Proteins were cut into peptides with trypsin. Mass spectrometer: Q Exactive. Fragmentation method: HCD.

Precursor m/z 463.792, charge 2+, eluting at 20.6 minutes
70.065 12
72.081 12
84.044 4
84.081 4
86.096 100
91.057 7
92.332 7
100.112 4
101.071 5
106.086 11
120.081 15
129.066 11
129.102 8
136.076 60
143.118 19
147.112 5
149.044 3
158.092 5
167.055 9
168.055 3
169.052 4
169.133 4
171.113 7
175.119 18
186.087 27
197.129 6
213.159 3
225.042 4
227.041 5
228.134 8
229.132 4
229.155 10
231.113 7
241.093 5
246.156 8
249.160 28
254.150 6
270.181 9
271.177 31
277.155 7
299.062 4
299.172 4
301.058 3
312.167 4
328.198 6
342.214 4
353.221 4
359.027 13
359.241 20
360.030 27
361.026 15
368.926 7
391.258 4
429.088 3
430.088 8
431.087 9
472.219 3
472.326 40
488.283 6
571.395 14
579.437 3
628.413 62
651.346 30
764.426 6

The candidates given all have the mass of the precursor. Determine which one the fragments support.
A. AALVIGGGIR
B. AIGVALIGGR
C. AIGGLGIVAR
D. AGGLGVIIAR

Candidate D. The counts of b and y ions that match are 1 for A, 1 for B, 4 for C and 9 for D.

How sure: confident, 99%
Explained peaks: 175.12 (y1+) | 246.16 (y2+) | 359.24 (y3+) | 472.33 (y4+) | 571.40 (y5+) | 628.41 (y6+) | 129.07 (b2+) | 186.09 (b3+) | 299.17 (b4+) | 229.13 (y2-NH3+) | 342.21 (y3-NH3+) | 101.07 (a2+) | 158.09 (a3+) | 271.18 (a4+) | 143.12 (internal GL-CO) | 171.11 (internal GL) | 213.16 (internal VI) | 228.13 (internal GGL) | 270.18 (internal LGV) | 72.08 (Imm-V) | 86.10 (Imm-L/I)